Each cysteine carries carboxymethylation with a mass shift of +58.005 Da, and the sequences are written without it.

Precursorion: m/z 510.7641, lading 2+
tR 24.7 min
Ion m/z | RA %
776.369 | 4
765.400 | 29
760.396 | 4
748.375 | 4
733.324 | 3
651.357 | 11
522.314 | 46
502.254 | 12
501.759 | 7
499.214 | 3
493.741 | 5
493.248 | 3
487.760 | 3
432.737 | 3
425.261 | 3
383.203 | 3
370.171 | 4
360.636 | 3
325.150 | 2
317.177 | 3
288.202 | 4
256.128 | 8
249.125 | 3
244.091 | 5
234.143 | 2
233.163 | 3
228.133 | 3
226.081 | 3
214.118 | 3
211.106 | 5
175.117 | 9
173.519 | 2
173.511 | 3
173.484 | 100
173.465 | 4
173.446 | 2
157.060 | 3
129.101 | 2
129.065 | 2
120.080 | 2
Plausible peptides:
1. [Formyl]-QVNEPHIR: strong
Chemical formula: C43H69N15O14; Monoisotopic mass: 1019.5148 Da; Error: -1.2 ppm; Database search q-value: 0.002; Measured neutral mass: 1019.514 Da; Order not fixed by the main ion series: none
Assignments:
| m/z | ion |
|---|---|
| 129.065 | a1 |
| 157.060 | b1 |
| 175.117 | y1 |
| 214.118 | int VN |
| 226.081 | int NE-H2O |
| 228.133 | a2 |
| 244.091 | int NE |
| 256.128 | b2 |
| 288.202 | y2 |
| 317.177 | y5-H2O²⁺ |
| 370.171 | b3 |
| 383.203 | y6²⁺ |
| 425.261 | y3 |
| 432.737 | y7²⁺ |
| 499.214 | b4 |
| 501.759 | parent-H2O²⁺ |
| 502.254 | parent-NH3²⁺ |
| 522.314 | y4 |
| 651.357 | y5 |
| 733.324 | b6 |
| 748.375 | y6-NH3 |
| 765.400 | y6 |

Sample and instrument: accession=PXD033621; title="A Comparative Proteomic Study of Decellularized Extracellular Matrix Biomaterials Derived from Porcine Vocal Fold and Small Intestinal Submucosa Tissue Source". The sample derives from Sus scrofa. Conditions of this sample: material: small intestinal submucosa; treatment: decellularized (commercial). Proteolytic enzyme: trypsin. The instrument in this experiment was Orbitrap Fusion.